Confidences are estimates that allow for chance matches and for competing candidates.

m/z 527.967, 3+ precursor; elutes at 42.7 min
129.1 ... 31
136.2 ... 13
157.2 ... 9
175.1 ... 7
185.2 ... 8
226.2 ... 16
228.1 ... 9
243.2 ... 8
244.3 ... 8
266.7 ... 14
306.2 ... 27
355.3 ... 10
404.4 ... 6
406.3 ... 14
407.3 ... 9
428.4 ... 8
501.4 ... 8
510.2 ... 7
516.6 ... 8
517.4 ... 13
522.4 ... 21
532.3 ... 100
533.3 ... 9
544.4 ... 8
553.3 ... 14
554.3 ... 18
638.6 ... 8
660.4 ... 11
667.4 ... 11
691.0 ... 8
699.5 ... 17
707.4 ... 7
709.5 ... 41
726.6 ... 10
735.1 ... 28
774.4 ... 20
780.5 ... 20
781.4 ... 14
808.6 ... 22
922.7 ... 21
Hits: {"LASRPLAVNKPEMR": 0.98}
Elemental formula: C68H120N22O19S | Calculated mass: 1580.8821 Da | Intensity explained: 58% | Measured neutral mass: 1580.879 Da
Explained peaks:
y4	532.3
b7	709.5
y13^2+	735.1
y2	306.2
b8	808.6
b9	922.7
prec-H2O^3+	522.4
y6	774.4
y12^2+	699.5
y4^2+	266.7
y5	660.4
b7^2+	355.3
a2 or y1-H2O	157.2
y4 isotope	533.3
b2	185.2
b4	428.4
y1	175.1

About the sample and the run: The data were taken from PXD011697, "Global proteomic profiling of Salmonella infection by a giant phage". Conditions of this sample: organism: Salmonella enterica serovar Typhimurium; material: cells; medium: M9CA medium with glucose. Protease for the digest: trypsin. MS used: Orbitrap Fusion Lumos. Fragment tolerance: 0.5 m/z.